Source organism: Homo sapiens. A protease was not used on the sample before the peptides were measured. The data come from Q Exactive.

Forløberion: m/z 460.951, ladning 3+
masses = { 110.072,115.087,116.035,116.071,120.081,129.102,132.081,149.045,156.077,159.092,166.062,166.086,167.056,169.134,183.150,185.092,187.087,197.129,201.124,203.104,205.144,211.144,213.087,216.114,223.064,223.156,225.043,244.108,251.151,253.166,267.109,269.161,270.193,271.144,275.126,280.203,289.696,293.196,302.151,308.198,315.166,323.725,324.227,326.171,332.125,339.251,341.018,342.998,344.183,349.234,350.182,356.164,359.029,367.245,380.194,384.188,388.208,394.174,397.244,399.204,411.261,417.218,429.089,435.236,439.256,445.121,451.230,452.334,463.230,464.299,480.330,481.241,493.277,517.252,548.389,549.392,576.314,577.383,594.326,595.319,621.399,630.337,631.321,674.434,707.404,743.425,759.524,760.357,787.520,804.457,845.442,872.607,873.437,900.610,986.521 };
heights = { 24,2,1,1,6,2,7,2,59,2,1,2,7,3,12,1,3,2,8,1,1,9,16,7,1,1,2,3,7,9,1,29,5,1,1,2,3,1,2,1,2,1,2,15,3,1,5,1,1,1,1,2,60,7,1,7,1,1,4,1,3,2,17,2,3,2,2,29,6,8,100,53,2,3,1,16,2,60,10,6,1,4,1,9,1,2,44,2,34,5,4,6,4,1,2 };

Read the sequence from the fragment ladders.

The neutral mass of the precursor (m/z 460.951, 3+) is 1379.831 Da.

y ladder, read from the C-terminal end, beginning with water plus a proton (19.018):
y1 156.077: +137.059 = H
y2 269.161: +113.084 = L/I
y3 384.188: +115.027 = D
y4 481.241: +97.053 = P
y5 594.326: +113.085 = L/I
y6 707.404: +113.078 = L/I
y7 804.457: +97.053 = P
Going from the last y ion to the whole peptide (MH+): 576.38 = a gap, not read here

b ladder as read from the N-terminus, with a proton (1.007) as the base:
b2 270.193: +269.186 = a mass that would fit L/I + R
b3 367.245: +97.052 = P
b4 480.330: +113.085 = L/I
b5 577.383: +97.053 = P
b6 674.434: +97.051 = P
b7 787.520: +113.086 = L/I
b8 900.610: +113.090 = L/I

These steps get as far as [gap 269.186]PLPPLLPDLH, leaving the gaps open. Any L could be I.

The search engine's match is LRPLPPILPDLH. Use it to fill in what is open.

LR weighs 269.185, for the gap of 269.186.
Total: 1379.829 Da calculated, 1379.831 Da from the precursor.

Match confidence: 0.99
Ions assigned:
immonium H	110.072
y1	156.077
int(PL-CO)	183.150
int(PD-CO)	185.092
int(PL)	211.144
int(PD)	213.087
y2-H2O	251.151
b2-NH3	253.166
y2	269.161
b2	270.193
int(PLP)	308.198
int(PIL)	324.227
int(LPD)	326.171
a3	339.251
b3-H2O	349.234
b3	367.245
y3	384.188
int(ILPD)	439.256
a4	452.334
y4-H2O	463.230
int(RPLP)	464.299
b4	480.330
y4	481.241
y5-H2O	576.314
b5	577.383
y5	594.326
b6	674.434
y6	707.404
a7	759.524
b7	787.520
y7	804.457
a8	872.607
b8	900.610